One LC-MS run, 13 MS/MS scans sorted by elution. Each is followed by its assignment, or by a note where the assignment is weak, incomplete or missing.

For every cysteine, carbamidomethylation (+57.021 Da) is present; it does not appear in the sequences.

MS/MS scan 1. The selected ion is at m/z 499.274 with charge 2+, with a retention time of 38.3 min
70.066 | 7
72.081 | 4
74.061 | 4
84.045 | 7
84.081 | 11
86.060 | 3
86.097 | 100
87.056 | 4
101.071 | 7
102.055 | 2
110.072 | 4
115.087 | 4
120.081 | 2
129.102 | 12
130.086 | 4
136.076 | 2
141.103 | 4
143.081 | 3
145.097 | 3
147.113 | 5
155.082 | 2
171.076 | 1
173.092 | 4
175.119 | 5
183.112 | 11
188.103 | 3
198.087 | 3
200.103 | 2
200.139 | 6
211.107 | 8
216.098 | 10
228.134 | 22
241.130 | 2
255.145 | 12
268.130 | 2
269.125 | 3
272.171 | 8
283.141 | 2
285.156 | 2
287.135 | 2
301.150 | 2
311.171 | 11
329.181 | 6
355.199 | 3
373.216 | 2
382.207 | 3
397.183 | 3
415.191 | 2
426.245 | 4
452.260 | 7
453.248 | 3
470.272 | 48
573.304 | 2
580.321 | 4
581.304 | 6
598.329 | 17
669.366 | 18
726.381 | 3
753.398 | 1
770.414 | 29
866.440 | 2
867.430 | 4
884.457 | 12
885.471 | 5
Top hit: INTAQPTPR
Assignment confidence: almost certain, 99%
PTMs: none | Calculated mass: 996.5352 Da
Assigned peaks:
70.066 | 7 imm(P)
72.081 | 4 none
74.061 | 4 imm(T)
84.045 | 7 imm(Q-NH3)
84.081 | 11 none
86.060 | 3 none
86.097 | 100 imm(L/I)
87.056 | 4 imm(N)
101.071 | 7 imm(Q)
102.055 | 2 none
110.072 | 4 none
115.087 | 4 none
120.081 | 2 none
129.102 | 12 none
130.086 | 4 none
136.076 | 2 none
141.103 | 4 none
143.081 | 3 none
145.097 | 3 internal TA-CO
147.113 | 5 none
155.082 | 2 internal TA-H2O
171.076 | 1 none
173.092 | 4 internal TA
175.119 | 5 y1
183.112 | 11 none
188.103 | 3 internal NT-CO
198.087 | 3 internal NT-H2O
200.103 | 2 internal AQ
200.139 | 6 a2
211.107 | 8 b2-NH3
216.098 | 10 internal NT
228.134 | 22 b2
241.130 | 2 none
255.145 | 12 y2-NH3
268.130 | 2 none
269.125 | 3 internal NTA-H2O
272.171 | 8 y2
283.141 | 2 internal TAQ-H2O
285.156 | 2 none
287.135 | 2 internal NTA
301.150 | 2 internal TAQ
311.171 | 11 b3-H2O
329.181 | 6 b3
355.199 | 3 none
373.216 | 2 y3
382.207 | 3 b4-H2O
397.183 | 3 none
415.191 | 2 internal NTAQ
426.245 | 4 none
452.260 | 7 y4-H2O
453.248 | 3 y4-NH3
470.272 | 48 y4
573.304 | 2 none
580.321 | 4 y5-H2O
581.304 | 6 y5-NH3
598.329 | 17 y5
669.366 | 18 y6
726.381 | 3 b7
753.398 | 1 none
770.414 | 29 y7
866.440 | 2 y8-H2O
867.430 | 4 y8-NH3
884.457 | 12 y8
885.471 | 5 none

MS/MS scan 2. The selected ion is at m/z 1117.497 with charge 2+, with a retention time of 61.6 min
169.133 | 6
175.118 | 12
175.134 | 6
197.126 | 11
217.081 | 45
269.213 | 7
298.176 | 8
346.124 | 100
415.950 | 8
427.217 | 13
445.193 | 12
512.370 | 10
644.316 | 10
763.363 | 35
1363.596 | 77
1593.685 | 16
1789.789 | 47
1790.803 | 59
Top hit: SEEVPVTEPESTGEPSESTSR
Assignment confidence: highly likely, 90%
PTMs: none | Calculated mass: 2232.9870 Da
Assigned peaks:
169.133 | 6 internal VP-CO
175.118 | 12 y1
175.134 | 6 none
197.126 | 11 internal VP
217.081 | 45 b2
269.213 | 7 none
298.176 | 8 internal PVT
346.124 | 100 b3
415.950 | 8 none
427.217 | 13 internal PVTE
445.193 | 12 b4
512.370 | 10 none
644.316 | 10 none
763.363 | 35 y7
1363.596 | 77 y13
1593.685 | 16 y15
1789.789 | 47 none
1790.803 | 59 none

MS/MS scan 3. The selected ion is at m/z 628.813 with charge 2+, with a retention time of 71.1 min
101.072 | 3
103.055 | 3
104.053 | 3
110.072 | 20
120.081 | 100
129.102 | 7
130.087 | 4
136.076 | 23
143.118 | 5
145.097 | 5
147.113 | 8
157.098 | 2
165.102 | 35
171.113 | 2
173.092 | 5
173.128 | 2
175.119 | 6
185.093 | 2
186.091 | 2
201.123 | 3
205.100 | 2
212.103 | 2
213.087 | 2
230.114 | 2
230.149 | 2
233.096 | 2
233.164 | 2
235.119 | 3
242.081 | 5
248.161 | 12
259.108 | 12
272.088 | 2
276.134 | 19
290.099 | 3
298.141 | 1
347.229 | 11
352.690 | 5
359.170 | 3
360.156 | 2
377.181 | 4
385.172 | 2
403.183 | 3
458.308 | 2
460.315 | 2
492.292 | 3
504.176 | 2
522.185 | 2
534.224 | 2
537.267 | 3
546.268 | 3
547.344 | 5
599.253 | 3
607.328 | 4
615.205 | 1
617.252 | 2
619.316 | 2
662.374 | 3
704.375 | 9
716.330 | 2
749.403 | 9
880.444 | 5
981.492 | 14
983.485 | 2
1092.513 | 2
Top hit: FQTMSDSIVTK
Assignment confidence: almost certain, 99%
PTMs: none | Calculated mass: 1255.6118 Da
Assigned peaks:
101.072 | 3 imm(Q)
103.055 | 3 none
104.053 | 3 imm(M)
110.072 | 20 none
120.081 | 100 imm(F)
129.102 | 7 y1-H2O
130.087 | 4 y1-NH3
136.076 | 23 none
143.118 | 5 none
145.097 | 5 none
147.113 | 8 y1
157.098 | 2 none
165.102 | 35 none
171.113 | 2 none
173.092 | 5 none
173.128 | 2 internal SI-CO
175.119 | 6 none
185.093 | 2 none
186.091 | 2 none
201.123 | 3 internal SI
205.100 | 2 internal TM-CO
212.103 | 2 internal QT-H2O
213.087 | 2 none
230.114 | 2 internal QT
230.149 | 2 y2-H2O
233.096 | 2 internal TM
233.164 | 2 none
235.119 | 3 none
242.081 | 5 none
248.161 | 12 y2
259.108 | 12 b2-NH3
272.088 | 2 internal SDS-H2O
276.134 | 19 b2
290.099 | 3 internal SDS
298.141 | 1 none
347.229 | 11 y3
352.690 | 5 none
359.170 | 3 b3-H2O
360.156 | 2 b3-NH3
377.181 | 4 b3
385.172 | 2 none
403.183 | 3 internal SDSI
458.308 | 2 none
460.315 | 2 y4
492.292 | 3 none
504.176 | 2 none
522.185 | 2 none
534.224 | 2 none
537.267 | 3 none
546.268 | 3 none
547.344 | 5 y5
599.253 | 3 none
607.328 | 4 none
615.205 | 1 none
617.252 | 2 none
619.316 | 2 none
662.374 | 3 y6
704.375 | 9 none
716.330 | 2 none
749.403 | 9 y7
880.444 | 5 y8
981.492 | 14 y9
983.485 | 2 none
1092.513 | 2 b10-H2O

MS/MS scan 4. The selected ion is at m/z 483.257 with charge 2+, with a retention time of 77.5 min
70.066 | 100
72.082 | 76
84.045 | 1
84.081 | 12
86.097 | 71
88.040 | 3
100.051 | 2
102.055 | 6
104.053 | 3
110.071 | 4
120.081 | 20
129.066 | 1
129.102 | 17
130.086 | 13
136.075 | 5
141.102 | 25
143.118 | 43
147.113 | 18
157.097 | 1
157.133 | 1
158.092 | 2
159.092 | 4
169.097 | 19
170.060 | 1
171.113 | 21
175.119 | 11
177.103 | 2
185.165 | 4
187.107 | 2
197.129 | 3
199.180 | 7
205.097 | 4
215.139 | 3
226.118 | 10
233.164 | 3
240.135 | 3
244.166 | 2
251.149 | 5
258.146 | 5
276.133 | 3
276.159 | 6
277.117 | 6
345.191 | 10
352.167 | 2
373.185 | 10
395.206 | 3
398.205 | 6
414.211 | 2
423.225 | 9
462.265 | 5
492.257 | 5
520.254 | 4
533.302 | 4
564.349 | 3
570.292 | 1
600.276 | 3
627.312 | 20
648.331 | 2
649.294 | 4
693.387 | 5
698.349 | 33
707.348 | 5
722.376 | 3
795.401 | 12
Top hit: VAPAGFFEK
Assignment confidence: almost certain, 99%
PTMs: none | Calculated mass: 964.5018 Da
Assigned peaks:
70.066 | 100 imm(P)
72.082 | 76 imm(V)
84.045 | 1 imm(E-H2O)
84.081 | 12 imm(K-NH3)
86.097 | 71 none
88.040 | 3 none
100.051 | 2 none
102.055 | 6 imm(E)
104.053 | 3 none
110.071 | 4 none
120.081 | 20 imm(F)
129.066 | 1 internal AG
129.102 | 17 y1-H2O
130.086 | 13 y1-NH3
136.075 | 5 none
141.102 | 25 internal AP-CO
143.118 | 43 a2
147.113 | 18 y1
157.097 | 1 none
157.133 | 1 none
158.092 | 2 none
159.092 | 4 none
169.097 | 19 internal AP
170.060 | 1 none
171.113 | 21 b2
175.119 | 11 none
177.103 | 2 internal GF-CO
185.165 | 4 none
187.107 | 2 none
197.129 | 3 none
199.180 | 7 none
205.097 | 4 internal GF
215.139 | 3 none
226.118 | 10 internal PAG
233.164 | 3 none
240.135 | 3 internal APA
244.166 | 2 none
251.149 | 5 none
258.146 | 5 y2-H2O
276.133 | 3 internal AGF
276.159 | 6 none
277.117 | 6 internal FE
345.191 | 10 none
352.167 | 2 internal GFF
373.185 | 10 internal PAGF
395.206 | 3 none
398.205 | 6 y7++
414.211 | 2 none
423.225 | 9 y3
462.265 | 5 none
492.257 | 5 none
520.254 | 4 internal PAGFF
533.302 | 4 none
564.349 | 3 none
570.292 | 1 y4
600.276 | 3 none
627.312 | 20 y5
648.331 | 2 none
649.294 | 4 internal PAGFFE
693.387 | 5 none
698.349 | 33 y6
707.348 | 5 none
722.376 | 3 none
795.401 | 12 y7

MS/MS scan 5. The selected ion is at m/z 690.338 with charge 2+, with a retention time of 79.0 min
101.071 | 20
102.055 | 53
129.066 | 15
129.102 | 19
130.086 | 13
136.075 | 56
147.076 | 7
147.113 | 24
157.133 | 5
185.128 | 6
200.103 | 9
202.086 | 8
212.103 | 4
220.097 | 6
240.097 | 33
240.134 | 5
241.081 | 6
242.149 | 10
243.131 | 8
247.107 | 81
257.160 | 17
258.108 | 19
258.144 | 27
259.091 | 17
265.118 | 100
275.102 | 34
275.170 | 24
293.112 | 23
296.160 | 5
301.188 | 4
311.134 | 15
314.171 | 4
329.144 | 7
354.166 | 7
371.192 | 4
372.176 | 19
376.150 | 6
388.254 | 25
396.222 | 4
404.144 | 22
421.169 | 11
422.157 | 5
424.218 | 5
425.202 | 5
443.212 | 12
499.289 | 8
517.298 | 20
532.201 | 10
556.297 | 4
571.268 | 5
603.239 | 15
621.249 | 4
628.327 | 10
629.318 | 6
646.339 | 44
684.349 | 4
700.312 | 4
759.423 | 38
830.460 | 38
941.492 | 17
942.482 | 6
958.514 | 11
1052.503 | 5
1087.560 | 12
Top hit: EYEQAIEELQK
Assignment confidence: almost certain, 99%
PTMs: none | Calculated mass: 1378.6616 Da
Assigned peaks:
101.071 | 20 imm(Q)
102.055 | 53 a1
129.066 | 15 none
129.102 | 19 y1-H2O
130.086 | 13 y1-NH3
136.075 | 56 imm(Y)
147.076 | 7 none
147.113 | 24 y1
157.133 | 5 internal AI-CO
185.128 | 6 internal AI
200.103 | 9 internal QA
202.086 | 8 none
212.103 | 4 none
220.097 | 6 none
240.097 | 33 internal EQ-H2O
240.134 | 5 none
241.081 | 6 internal EE-H2O
242.149 | 10 internal LQ
243.131 | 8 internal IE
247.107 | 81 none
257.160 | 17 y2-H2O
258.108 | 19 internal EQ
258.144 | 27 y2-NH3
259.091 | 17 internal EE
265.118 | 100 a2
275.102 | 34 b2-H2O
275.170 | 24 y2
293.112 | 23 b2
296.160 | 5 internal AIE-H2O
301.188 | 4 none
311.134 | 15 internal EQA-H2O
314.171 | 4 internal AIE
329.144 | 7 internal EQA
354.166 | 7 internal IEE-H2O
371.192 | 4 internal ELQ
372.176 | 19 internal IEE
376.150 | 6 none
388.254 | 25 y3
396.222 | 4 none
404.144 | 22 b3-H2O
421.169 | 11 internal YEQ
422.157 | 5 b3
424.218 | 5 none
425.202 | 5 none
443.212 | 12 internal AIEE
499.289 | 8 y4-H2O
517.298 | 20 y4
532.201 | 10 b4-H2O
556.297 | 4 none
571.268 | 5 none
603.239 | 15 b5-H2O
621.249 | 4 b5
628.327 | 10 y5-H2O
629.318 | 6 y5-NH3
646.339 | 44 y5
684.349 | 4 none
700.312 | 4 none
759.423 | 38 y6
830.460 | 38 y7
941.492 | 17 y8-NH3
942.482 | 6 none
958.514 | 11 y8
1052.503 | 5 none
1087.560 | 12 y9

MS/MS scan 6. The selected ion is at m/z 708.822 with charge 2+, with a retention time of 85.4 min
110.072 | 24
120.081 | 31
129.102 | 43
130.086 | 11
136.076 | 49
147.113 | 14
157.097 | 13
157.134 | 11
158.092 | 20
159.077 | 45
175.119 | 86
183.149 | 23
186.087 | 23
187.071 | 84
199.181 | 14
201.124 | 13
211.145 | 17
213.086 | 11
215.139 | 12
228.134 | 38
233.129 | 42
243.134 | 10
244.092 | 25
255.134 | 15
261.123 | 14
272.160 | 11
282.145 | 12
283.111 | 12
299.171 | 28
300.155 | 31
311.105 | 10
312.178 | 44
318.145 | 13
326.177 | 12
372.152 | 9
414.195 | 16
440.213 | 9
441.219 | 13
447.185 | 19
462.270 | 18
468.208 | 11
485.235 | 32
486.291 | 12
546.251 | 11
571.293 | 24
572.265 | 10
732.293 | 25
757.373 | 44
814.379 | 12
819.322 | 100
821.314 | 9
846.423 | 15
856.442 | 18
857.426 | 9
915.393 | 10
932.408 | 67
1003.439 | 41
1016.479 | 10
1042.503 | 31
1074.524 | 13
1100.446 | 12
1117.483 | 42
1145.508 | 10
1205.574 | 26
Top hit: DALNALSCMEHR
Assignment confidence: almost certain, 99%
PTMs: only the fixed ones | Calculated mass: 1415.6286 Da
Assigned peaks:
110.072 | 24 imm(H)
120.081 | 31 none
129.102 | 43 none
130.086 | 11 none
136.076 | 49 none
147.113 | 14 none
157.097 | 13 none
157.134 | 11 none
158.092 | 20 y1-NH3
159.077 | 45 a2
175.119 | 86 y1
183.149 | 23 none
186.087 | 23 internal NA
187.071 | 84 b2
199.181 | 14 none
201.124 | 13 internal LS
211.145 | 17 none
213.086 | 11 none
215.139 | 12 none
228.134 | 38 internal LN
233.129 | 42 none
243.134 | 10 none
244.092 | 25 none
255.134 | 15 none
261.123 | 14 none
272.160 | 11 a3
282.145 | 12 b3-H2O
283.111 | 12 none
299.171 | 28 internal ALN
300.155 | 31 b3
311.105 | 10 none
312.178 | 44 y2
318.145 | 13 none
326.177 | 12 none
372.152 | 9 none
414.195 | 16 b4
440.213 | 9 none
441.219 | 13 y3
447.185 | 19 none
462.270 | 18 none
468.208 | 11 b5-NH3
485.235 | 32 b5
486.291 | 12 none
546.251 | 11 none
571.293 | 24 none
572.265 | 10 y4
732.293 | 25 y5
757.373 | 44 none
814.379 | 12 none
819.322 | 100 y6
821.314 | 9 none
846.423 | 15 none
856.442 | 18 none
857.426 | 9 none
915.393 | 10 none
932.408 | 67 y7
1003.439 | 41 y8
1016.479 | 10 none
1042.503 | 31 none
1074.524 | 13 none
1100.446 | 12 none
1117.483 | 42 y9
1145.508 | 10 none
1205.574 | 26 none
Probably mixed in: IPYGEVWGGNPAR, charge 2, m/z 708.36; its peaks: 211.145: b2; 571.293: y6; 757.373: y7; 856.442: y8; 1042.503: y10; 1205.574: y11

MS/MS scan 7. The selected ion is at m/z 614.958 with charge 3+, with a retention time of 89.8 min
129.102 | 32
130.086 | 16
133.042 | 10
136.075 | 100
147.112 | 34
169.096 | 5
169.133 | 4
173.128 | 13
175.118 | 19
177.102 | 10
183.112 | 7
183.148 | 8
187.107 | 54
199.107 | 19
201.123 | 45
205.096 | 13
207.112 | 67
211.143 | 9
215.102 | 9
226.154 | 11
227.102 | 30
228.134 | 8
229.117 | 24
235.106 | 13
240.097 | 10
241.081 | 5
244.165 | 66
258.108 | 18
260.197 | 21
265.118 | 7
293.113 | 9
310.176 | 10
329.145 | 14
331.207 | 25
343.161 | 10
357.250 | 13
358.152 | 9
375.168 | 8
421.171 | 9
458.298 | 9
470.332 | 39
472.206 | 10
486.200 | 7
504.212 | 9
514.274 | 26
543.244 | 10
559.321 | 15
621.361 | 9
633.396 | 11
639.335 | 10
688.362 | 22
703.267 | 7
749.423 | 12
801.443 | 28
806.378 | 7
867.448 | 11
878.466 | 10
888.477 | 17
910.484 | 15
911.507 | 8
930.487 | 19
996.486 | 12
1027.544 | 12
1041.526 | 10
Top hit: DVQEACVYEQYTLPK
Assignment confidence: about even, 50%
Alternative assignments: DVQEACVYEQYTIPK, about even, 50%
The I/L forms fit the peaks equally well.
Assigned peaks (best match):
129.102 | 32 y1-H2O
130.086 | 16 y1-NH3
133.042 | 10 imm(C(cam))
136.075 | 100 imm(Y)
147.112 | 34 y1
169.096 | 5 none
169.133 | 4 none
173.128 | 13 none
175.118 | 19 none
177.102 | 10 none
183.112 | 7 none
183.148 | 8 none
187.107 | 54 a2
199.107 | 19 none
201.123 | 45 none
205.096 | 13 none
207.112 | 67 none
211.143 | 9 none
215.102 | 9 b2
226.154 | 11 y2-H2O
227.102 | 30 none
228.134 | 8 none
229.117 | 24 none
235.106 | 13 none
240.097 | 10 none
241.081 | 5 none
244.165 | 66 y2
258.108 | 18 none
260.197 | 21 none
265.118 | 7 none
293.113 | 9 none
310.176 | 10 none
329.145 | 14 internal QEA
331.207 | 25 none
343.161 | 10 b3
357.250 | 13 y3
358.152 | 9 none
375.168 | 8 none
421.171 | 9 internal YEQ
458.298 | 9 y4
470.332 | 39 none
472.206 | 10 b4
486.200 | 7 none
504.212 | 9 none
514.274 | 26 none
543.244 | 10 b5
559.321 | 15 none
621.361 | 9 y5
633.396 | 11 none
639.335 | 10 none
688.362 | 22 none
703.267 | 7 b6
749.423 | 12 y6
801.443 | 28 none
806.378 | 7 y13-NH3++
867.448 | 11 none
878.466 | 10 y7
888.477 | 17 none
910.484 | 15 none
911.507 | 8 none
930.487 | 19 none
996.486 | 12 none
1027.544 | 12 none
1041.526 | 10 y8

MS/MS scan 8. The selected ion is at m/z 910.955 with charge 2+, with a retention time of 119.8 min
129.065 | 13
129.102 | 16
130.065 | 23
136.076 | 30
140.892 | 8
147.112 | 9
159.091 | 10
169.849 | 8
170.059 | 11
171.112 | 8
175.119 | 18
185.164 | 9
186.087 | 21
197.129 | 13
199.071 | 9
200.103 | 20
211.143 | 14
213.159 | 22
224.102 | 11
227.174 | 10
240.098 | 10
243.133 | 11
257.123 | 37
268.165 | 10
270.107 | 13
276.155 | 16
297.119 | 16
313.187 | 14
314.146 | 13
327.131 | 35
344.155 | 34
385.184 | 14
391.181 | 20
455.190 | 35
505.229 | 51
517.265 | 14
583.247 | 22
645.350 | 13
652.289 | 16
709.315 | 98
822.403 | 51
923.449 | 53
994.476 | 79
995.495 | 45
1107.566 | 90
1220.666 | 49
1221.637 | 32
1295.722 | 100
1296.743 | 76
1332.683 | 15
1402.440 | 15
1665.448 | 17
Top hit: ESAGQQILATLGFNDEK
Assignment confidence: almost certain, 99%
PTMs: none | Calculated mass: 1819.8952 Da
Assigned peaks:
129.065 | 13 internal AG
129.102 | 16 y1-H2O
130.065 | 23 none
136.076 | 30 none
140.892 | 8 none
147.112 | 9 y1
159.091 | 10 none
169.849 | 8 none
170.059 | 11 none
171.112 | 8 internal LG
175.119 | 18 none
185.164 | 9 none
186.087 | 21 internal GQ
197.129 | 13 none
199.071 | 9 b2-H2O
200.103 | 20 none
211.143 | 14 none
213.159 | 22 none
224.102 | 11 none
227.174 | 10 internal IL
240.098 | 10 none
243.133 | 11 none
257.123 | 37 internal QQ
268.165 | 10 none
270.107 | 13 b3-H2O
276.155 | 16 y2
297.119 | 16 none
313.187 | 14 none
314.146 | 13 internal GQQ
327.131 | 35 b4-H2O
344.155 | 34 internal SAGQ
385.184 | 14 internal AGQQ
391.181 | 20 y3
455.190 | 35 b5-H2O
505.229 | 51 y4
517.265 | 14 none
583.247 | 22 b6-H2O
645.350 | 13 none
652.289 | 16 y5
709.315 | 98 y6
822.403 | 51 y7
923.449 | 53 y8
994.476 | 79 y9
995.495 | 45 none
1107.566 | 90 y10
1220.666 | 49 y11
1221.637 | 32 none
1295.722 | 100 none
1296.743 | 76 none
1332.683 | 15 none
1402.440 | 15 none
1665.448 | 17 none

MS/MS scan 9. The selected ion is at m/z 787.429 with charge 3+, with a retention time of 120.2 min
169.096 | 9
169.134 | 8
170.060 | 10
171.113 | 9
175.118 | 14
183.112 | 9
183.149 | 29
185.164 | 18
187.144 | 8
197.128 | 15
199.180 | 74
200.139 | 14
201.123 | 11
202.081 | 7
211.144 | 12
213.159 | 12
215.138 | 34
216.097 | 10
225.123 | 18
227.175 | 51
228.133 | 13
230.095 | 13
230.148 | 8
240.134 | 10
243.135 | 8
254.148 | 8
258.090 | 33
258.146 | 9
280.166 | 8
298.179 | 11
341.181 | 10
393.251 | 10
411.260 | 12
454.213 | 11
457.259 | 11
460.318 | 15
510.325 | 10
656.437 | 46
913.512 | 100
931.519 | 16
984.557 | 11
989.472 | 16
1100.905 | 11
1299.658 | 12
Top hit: IILGSVSNFVMTNAPCPVTIVK
Assignment confidence: highly likely, 90%
PTMs: only the fixed ones | Calculated mass: 2359.2644 Da
Assigned peaks:
169.096 | 9 internal AP
169.134 | 8 internal PV-CO
170.060 | 10 none
171.113 | 9 internal LG
175.118 | 14 none
183.112 | 9 internal VT-H2O
183.149 | 29 none
185.164 | 18 internal IV-CO
187.144 | 8 internal TI-CO
197.128 | 15 internal PV
199.180 | 74 a2
200.139 | 14 none
201.123 | 11 internal VT
202.081 | 7 internal SN
211.144 | 12 none
213.159 | 12 internal IV
215.138 | 34 internal TI
216.097 | 10 internal TN
225.123 | 18 none
227.175 | 51 b2
228.133 | 13 none
230.095 | 13 internal PC-CO
230.148 | 8 none
240.134 | 10 internal LGS-H2O
243.135 | 8 none
254.148 | 8 none
258.090 | 33 internal PC
258.146 | 9 internal LGS
280.166 | 8 none
298.179 | 11 none
341.181 | 10 none
393.251 | 10 none
411.260 | 12 internal PVTI
454.213 | 11 internal PCPV
457.259 | 11 y8++
460.318 | 15 y4
510.325 | 10 internal PVTIV
656.437 | 46 y6
913.512 | 100 y8
931.519 | 16 b9
984.557 | 11 y9
989.472 | 16 none
1100.905 | 11 none
1299.658 | 12 none

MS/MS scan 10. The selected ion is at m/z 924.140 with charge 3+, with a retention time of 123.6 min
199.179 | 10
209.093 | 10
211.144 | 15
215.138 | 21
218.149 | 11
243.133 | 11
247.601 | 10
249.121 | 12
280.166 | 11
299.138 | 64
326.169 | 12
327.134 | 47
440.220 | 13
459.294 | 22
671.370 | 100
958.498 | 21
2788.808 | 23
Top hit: YYLLTNRPEVSDTLFTWPDLQAK
Assignment confidence: highly likely, 90%
PTMs: none | Calculated mass: 2769.4014 Da
Assigned peaks:
199.179 | 10 none
209.093 | 10 none
211.144 | 15 none
215.138 | 21 internal LT
218.149 | 11 y2
243.133 | 11 none
247.601 | 10 none
249.121 | 12 internal FT
280.166 | 11 none
299.138 | 64 a2
326.169 | 12 internal PEV
327.134 | 47 b2
440.220 | 13 b3
459.294 | 22 y4
671.370 | 100 y6
958.498 | 21 y8
2788.808 | 23 none

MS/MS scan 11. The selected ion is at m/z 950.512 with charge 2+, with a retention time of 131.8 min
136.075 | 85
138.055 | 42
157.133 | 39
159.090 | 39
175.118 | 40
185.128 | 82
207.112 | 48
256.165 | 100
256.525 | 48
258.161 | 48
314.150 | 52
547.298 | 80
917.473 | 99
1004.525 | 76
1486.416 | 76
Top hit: LAAIGEDLLSIAADQPFR
Assignment confidence: highly likely, 90%
PTMs: none | Calculated mass: 1899.0102 Da
Assigned peaks:
136.075 | 85 none
138.055 | 42 none
157.133 | 39 a2
159.090 | 39 none
175.118 | 40 y1
185.128 | 82 b2
207.112 | 48 none
256.165 | 100 b3
256.525 | 48 none
258.161 | 48 none
314.150 | 52 none
547.298 | 80 y4
917.473 | 99 y8
1004.525 | 76 none
1486.416 | 76 none

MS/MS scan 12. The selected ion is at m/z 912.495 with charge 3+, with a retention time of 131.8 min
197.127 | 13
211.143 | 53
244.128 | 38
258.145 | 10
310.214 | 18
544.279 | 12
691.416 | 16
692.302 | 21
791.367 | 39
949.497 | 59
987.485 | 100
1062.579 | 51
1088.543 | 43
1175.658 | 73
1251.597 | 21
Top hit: LLIDHVEELLPIVYTPVVGEACQK
Assignment confidence: highly likely, 90%
PTMs: only the fixed ones | Calculated mass: 2734.4615 Da
Assigned peaks:
197.127 | 13 internal PV
211.143 | 53 internal LP
244.128 | 38 none
258.145 | 10 y2-NH3
310.214 | 18 internal PIV
544.279 | 12 none
691.416 | 16 b6
692.302 | 21 y6
791.367 | 39 y7
949.497 | 59 b8
987.485 | 100 y9
1062.579 | 51 b9
1088.543 | 43 y10
1175.658 | 73 b10
1251.597 | 21 y11

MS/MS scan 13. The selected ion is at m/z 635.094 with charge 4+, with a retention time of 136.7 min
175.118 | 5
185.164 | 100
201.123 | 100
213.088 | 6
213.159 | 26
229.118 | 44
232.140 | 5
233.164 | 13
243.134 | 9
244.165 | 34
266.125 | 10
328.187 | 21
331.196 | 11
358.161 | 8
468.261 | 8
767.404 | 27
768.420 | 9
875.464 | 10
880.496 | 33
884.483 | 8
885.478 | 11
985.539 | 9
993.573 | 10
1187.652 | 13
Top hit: VLDLETVAMHQIGHLLGLEHSPK
Assignment confidence: highly likely, 90%
PTMs: none | Calculated mass: 2536.3472 Da
Assigned peaks:
175.118 | 5 none
185.164 | 100 a2
201.123 | 100 internal TV
213.088 | 6 none
213.159 | 26 b2
229.118 | 44 internal LD
232.140 | 5 none
233.164 | 13 none
243.134 | 9 internal LE
244.165 | 34 y2
266.125 | 10 internal HQ
328.187 | 21 b3
331.196 | 11 y3
358.161 | 8 internal DLE
468.261 | 8 y4
767.404 | 27 y7
768.420 | 9 none
875.464 | 10 y16-H2O++
880.496 | 33 y8
884.483 | 8 y16++
885.478 | 11 none
985.539 | 9 none
993.573 | 10 y9
1187.652 | 13 y11

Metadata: The sample was obtained from Glycine max. Leaf protein extracted with a plant total protein kit after methanol/acetone washes, tryptic digestion, shotgun LC-MS/MS on Orbitrap, Mascot search against soybean RefSeq. Sample details: material: leaf; setting: growth chamber, vermiculite; time: 28 days after planting. The enzyme used for digestion was trypsin. MS instrument: Q Exactive HF.